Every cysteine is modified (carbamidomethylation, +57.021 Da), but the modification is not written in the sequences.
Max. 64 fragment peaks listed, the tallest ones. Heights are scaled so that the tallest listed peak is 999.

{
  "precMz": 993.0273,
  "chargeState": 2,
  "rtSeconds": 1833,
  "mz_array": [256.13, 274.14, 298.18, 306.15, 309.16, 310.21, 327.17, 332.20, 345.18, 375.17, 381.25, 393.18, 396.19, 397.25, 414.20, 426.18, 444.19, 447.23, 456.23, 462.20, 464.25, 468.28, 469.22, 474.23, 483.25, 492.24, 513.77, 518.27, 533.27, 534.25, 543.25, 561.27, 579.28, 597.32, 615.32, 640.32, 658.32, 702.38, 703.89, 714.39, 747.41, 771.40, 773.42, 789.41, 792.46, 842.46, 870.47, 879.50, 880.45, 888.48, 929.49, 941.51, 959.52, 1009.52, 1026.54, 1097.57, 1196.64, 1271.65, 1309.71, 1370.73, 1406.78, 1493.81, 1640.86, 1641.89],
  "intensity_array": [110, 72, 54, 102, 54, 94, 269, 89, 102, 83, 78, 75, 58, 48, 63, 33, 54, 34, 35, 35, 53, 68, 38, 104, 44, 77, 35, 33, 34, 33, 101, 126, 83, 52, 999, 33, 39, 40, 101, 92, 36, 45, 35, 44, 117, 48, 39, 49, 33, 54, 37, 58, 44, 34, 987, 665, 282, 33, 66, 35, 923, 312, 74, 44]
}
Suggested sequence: SVSAFSPIVAPSQVPWGQK
Match confidence: almost certain, 99%
Modified residues: none
Calculated mass: 1984.0418 Da
Precursor mass error: -0.9 ppm
Intensity explained: 83%
Annotated peaks:
  256.13 b3-H2O+
  274.14 b3+
  298.18 int. SPI
  306.15 int. SAF
  310.21 int. PIV
  327.17 b4-H2O+
  332.20 y3+
  345.18 b4+
  381.25 int. PIVA
  393.18 int. SAFS
  397.25 int. SPIV
  464.25 a5+
  469.22 int. PWGQ
  474.23 b5-H2O+
  492.24 b5+
  513.77 y9++
  518.27 y4+
  561.27 b6-H2O+
  579.28 b6+
  615.32 y5+
  658.32 b7-H2O+
  703.89 y13++
  714.39 y6+
  747.41 y14++
  771.40 b8-H2O+
  789.41 b8+
  842.46 y7+
  870.47 b9-H2O+
  888.48 b9+
  941.51 b10-H2O+
  959.52 b10+
  1026.54 y9+
  1097.57 y10+
  1196.64 y11+
  1370.73 b14+
  1406.78 y13+
  1493.81 y14+
  1640.86 y15+

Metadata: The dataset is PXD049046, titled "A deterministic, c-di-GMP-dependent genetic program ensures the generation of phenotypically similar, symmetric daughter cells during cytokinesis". Species of origin: Myxococcus xanthus. Conditions of this sample: material: cells; treatment: biotin 100 µM and cephalexin 35 µg/ml; time: 4 h; medium: 1% CTT liquid medium; extract: streptavidin enrichment of biotinylated proteins, on-bead tryptic digest. Digestion was done with trypsin. The instrument was Orbitrap Exploris 480, and the fragmentation method was HCD.